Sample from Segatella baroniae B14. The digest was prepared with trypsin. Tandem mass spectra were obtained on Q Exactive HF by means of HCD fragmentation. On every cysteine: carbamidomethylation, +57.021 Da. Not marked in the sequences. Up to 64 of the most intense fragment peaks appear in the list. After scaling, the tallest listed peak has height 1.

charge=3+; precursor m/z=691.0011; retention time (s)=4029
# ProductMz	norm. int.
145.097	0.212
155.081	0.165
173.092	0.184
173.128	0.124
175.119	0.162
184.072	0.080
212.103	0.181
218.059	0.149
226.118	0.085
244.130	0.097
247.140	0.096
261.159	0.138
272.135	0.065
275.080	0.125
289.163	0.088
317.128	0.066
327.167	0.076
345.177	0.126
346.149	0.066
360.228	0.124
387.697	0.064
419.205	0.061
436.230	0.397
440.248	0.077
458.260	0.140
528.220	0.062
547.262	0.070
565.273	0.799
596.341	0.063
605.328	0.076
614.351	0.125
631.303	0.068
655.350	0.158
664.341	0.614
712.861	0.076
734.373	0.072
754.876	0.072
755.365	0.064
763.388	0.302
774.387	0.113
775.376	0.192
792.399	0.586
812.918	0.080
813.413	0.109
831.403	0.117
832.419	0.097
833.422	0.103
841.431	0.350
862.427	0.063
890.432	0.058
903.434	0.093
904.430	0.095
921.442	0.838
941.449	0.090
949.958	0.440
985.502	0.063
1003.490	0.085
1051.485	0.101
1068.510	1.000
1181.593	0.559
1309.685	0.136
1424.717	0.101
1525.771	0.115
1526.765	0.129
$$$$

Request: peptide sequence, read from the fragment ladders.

At charge 3+, a precursor m/z of 691.0011 gives a neutral mass of 2069.981 Da.

We read the y series from the C-terminus, starting from water plus a proton (19.018):
y1 175.119: +156.101 = R
y2 289.163: +114.044 = N
y3 436.230: +147.067 = F
y4 565.273: +129.043 = E
y5 664.341: +99.068 = V
y6 792.399: +128.058 = Q
y7 921.442: +129.043 = E
y8 1068.510: +147.068 = F
y9 1181.593: +113.083 = L/I
y10 1309.685: +128.092 = K
y11 1424.717: +115.032 = D
y12 1525.771: +101.054 = T
The gap from the last y ion to the whole peptide (MH+) is 545.22, which corresponds to a gap, left open

b series (read from the N-terminus; start 1.007, a proton):
b2 173.092: +172.085 = possibly A + T
b 1003.490: +830.398 = a gap, left open

Joining the ladders at b 173.092 and y 1525.771: 373.13 = a gap, left open

So far the sequence reads [172.085][373.13]TDKLFEQVEFNR, with masses in place of the unread parts. Mass does not tell L from I, so L stands for either.

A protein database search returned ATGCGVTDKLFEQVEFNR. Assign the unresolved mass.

- AT: calculated 172.085, observed 172.085
- GC[Carbamidomethyl]GV: calculated 373.142, observed 373.13
The whole peptide comes to 2069.984 Da, against 2069.981 measured.

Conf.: 0.99
Explained peaks:
* 175.12 = y(1)
* 289.16 = y(2)
* 436.23 = y(3)
* 565.27 = y(4)
* 664.34 = y(5)
* 792.40 = y(6)
* 921.44 = y(7)
* 1068.51 = y(8)
* 1181.59 = y(9)
* 1309.69 = y(10)
* 655.35 = y(10)^2
* 1424.72 = y(11)
* 712.86 = y(11)^2
* 1525.77 = y(12)
* 763.39 = y(12)^2
* 812.92 = y(13)^2
* 841.43 = y(14)^2
* 949.96 = y(16)^2
* 173.09 = b(2)
* 1003.49 = b(10)
* 272.14 = y(2)-NH3
* 419.21 = y(3)-NH3
* 547.26 = y(4)-H2O
* 774.39 = y(6)-H2O
* 775.38 = y(6)-NH3
* 387.70 = y(6)-H2O^2
* 903.43 = y(7)-H2O
* 1051.49 = y(8)-NH3
* 754.88 = y(12)-NH3^2
* 832.42 = y(14)-H2O^2
* 941.45 = y(16)-NH3^2
* 155.08 = b(2)-H2O
* 212.10 = b(3)-H2O
* 528.22 = b(6)-H2O
* 631.30 = b(12)-H2O^2
* 145.10 = a(2)
* 218.06 = internal-GC
* 244.13 = internal-DK
* 261.16 = internal-LF
* 275.08 = internal-GCG
* 317.13 = internal-CGV
* 327.17 = internal-TDK-H2O
* 345.18 = internal-TDK
* 458.26 = internal-TDKL
* 813.41 = y(13)^2 M+1
* 904.43 = y(7)-H2O M+1
* 1526.77 = y(12) M+1